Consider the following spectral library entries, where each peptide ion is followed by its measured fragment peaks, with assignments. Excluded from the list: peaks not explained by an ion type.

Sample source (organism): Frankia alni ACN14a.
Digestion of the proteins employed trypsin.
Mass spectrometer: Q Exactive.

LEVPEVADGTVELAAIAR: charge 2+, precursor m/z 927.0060
143.1181 2 int VA-CO
169.1337 7 int VP-CO
171.1131 3 int VA
173.1285 3 int TV-CO
175.1191 19 y1+
183.1133 2 int TV-H2O
185.1284 2 int LA
197.1289 8 int VP
199.1079 28 int PE-CO
201.1235 6 int TV
215.1391 30 a2+
227.1027 93 int PE
229.1170 4 int EV
243.1341 100 b2+
246.1564 12 y2+
286.1406 3 int VAD
326.1712 69 int EVP
342.2030 12 b3+
359.2408 7 y3+
397.2060 17 int PEVA
425.2425 4 int VPEV
430.2787 12 y4+
439.2558 3 b4+
501.3153 14 y5+
512.2350 26 int PEVAD
540.3058 3 a5+
568.2985 11 b5+
614.4001 16 y6+
667.3662 5 b6+
738.3992 4 b7+
743.4431 27 y7+
747.4031 13 y15-H2O++
756.4073 48 y15++
805.9418 7 y16++
842.5125 25 y8+
943.5621 15 y9+
1000.5799 69 y10+
1097.5952 5 y11-H2O+
1115.6072 63 y11+
1168.6344 5 y12-H2O+
1186.6442 96 y12+
1267.6965 4 y13-H2O+
1285.7128 42 y13+
1396.7396 3 y14-H2O+
1414.7583 12 y14+
1493.7904 2 y15-H2O+
1511.8114 57 y15+
ID confidence: very strong, 99%

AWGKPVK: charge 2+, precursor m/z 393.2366
70.0660 20 imm P
72.0816 15 imm V
84.0815 20 imm K-NH3
129.1025 38 y1-H2O+
130.0865 19 y1-NH3+
147.1129 37 y1+
159.0921 20 imm W
230.1290 71 a2+
246.1813 3 y2+
258.1238 33 b2+
283.1744 2 int GKP
325.2248 12 y3-H2O+
343.2344 100 y3+
349.2050 25 y6-NH3++
357.7191 29 y6++
372.2006 2 int WGK
382.2462 7 int GKPV
471.3299 2 y4+
528.3511 100 y5+
714.4233 3 y6+
ID confidence: very strong, 99%

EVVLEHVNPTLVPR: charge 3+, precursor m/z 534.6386
171.1128 18 int PT-CO
175.1192 36 y1+
185.1651 18 int VL-CO
187.1443 40 int TL-CO
199.1085 8 int PT
201.1236 100 a2+
209.1402 13 int HV-CO
211.1079 13 b2-H2O+
213.1595 11 int VL
214.1188 5 int VN
215.1392 15 int TL
229.1182 28 b2+
237.1351 15 int HV
243.1337 6 int LE
249.0982 15 int EH-H2O
255.1453 21 y2-NH3+
267.1092 23 int EH
272.1717 39 y2+
310.1764 15 b3-H2O+
341.7164 17 y6++
348.1661 6 int EHV-H2O
351.1781 8 int HVN
366.1773 11 int EHV
371.2405 33 y3+
380.1923 23 int LEH
479.2627 23 int VLEH
480.2211 7 int EHVN
484.3249 67 y4+
507.7965 6 y9-H2O++
516.8018 38 y9++
572.3182 8 y10-H2O++
581.3268 11 y10++
585.3738 26 y5+
637.8644 25 y11++
664.4142 11 y6-H2O+
678.8915 5 y12-NH3++
682.4255 74 y6+
687.3982 30 y12++
689.3643 16 b6-H2O+
779.4479 5 y7-NH3+
788.4329 10 b7-H2O+
796.4697 65 y7+
895.5377 34 y8+
902.4734 24 b8-H2O+
1032.6019 6 y9+
1161.6486 4 y10+
ID confidence: very strong, 99%